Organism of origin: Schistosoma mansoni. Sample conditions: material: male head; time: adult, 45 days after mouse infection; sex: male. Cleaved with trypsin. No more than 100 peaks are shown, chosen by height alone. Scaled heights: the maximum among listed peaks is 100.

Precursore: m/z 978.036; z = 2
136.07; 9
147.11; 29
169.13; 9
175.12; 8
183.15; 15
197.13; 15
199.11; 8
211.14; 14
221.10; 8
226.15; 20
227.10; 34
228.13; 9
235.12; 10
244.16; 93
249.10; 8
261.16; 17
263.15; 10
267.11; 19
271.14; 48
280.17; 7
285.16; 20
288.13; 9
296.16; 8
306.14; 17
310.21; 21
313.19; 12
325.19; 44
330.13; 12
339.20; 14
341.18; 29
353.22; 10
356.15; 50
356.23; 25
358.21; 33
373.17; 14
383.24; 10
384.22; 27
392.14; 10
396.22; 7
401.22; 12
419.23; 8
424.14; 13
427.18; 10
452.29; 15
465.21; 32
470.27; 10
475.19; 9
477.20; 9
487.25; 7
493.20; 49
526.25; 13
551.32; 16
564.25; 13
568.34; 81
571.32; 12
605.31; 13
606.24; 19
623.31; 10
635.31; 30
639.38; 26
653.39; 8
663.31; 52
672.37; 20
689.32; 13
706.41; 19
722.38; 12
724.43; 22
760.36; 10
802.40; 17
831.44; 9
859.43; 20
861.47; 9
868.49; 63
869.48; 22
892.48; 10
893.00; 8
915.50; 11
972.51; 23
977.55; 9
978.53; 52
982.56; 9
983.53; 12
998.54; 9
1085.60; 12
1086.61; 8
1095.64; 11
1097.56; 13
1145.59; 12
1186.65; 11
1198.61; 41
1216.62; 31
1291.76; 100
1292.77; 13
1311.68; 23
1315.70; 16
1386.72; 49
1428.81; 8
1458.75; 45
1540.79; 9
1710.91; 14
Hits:
#1 VGNLIFITNDPVTTSHVK | almost certain, 99%
Formula: C88H143N23O27 | Share of listed intensity explained: 19% | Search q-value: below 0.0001 | Taxon: Schistosoma mansoni | Observed mass: 1954.057 Da | Stretches of unproven order: V1-N3, N9-D10, P11-V12, H16-V17
Assignments: 147.11 (y1), 271.14 (b3), 356.23 (a4), 383.24 (y3), 384.22 (b4), 470.27 (y4), 571.32 (y5), 672.37 (y6), 868.49 (y8), 869.48 (y8+i), 1097.56 (y10), 1198.61 (y11), 1311.68 (y12), 1458.75 (y13)
Looks chimeric with: VAPEEHPVLLTEAPLNPK/2 at m/z 977.54, with 244.16 (y2), 358.21 (y3), 526.25 (b5), 568.34 (y5), 639.38 (y6), 663.31 (b6), 760.36 (b7), 859.43 (b8), 972.51 (b9), 982.56 (y9), 1085.60 (b10), 1095.64 (y10), 1186.65 (b11), 1291.76 (y12), 1386.72 (b13), 1428.81 (y13), 1710.91 (b16)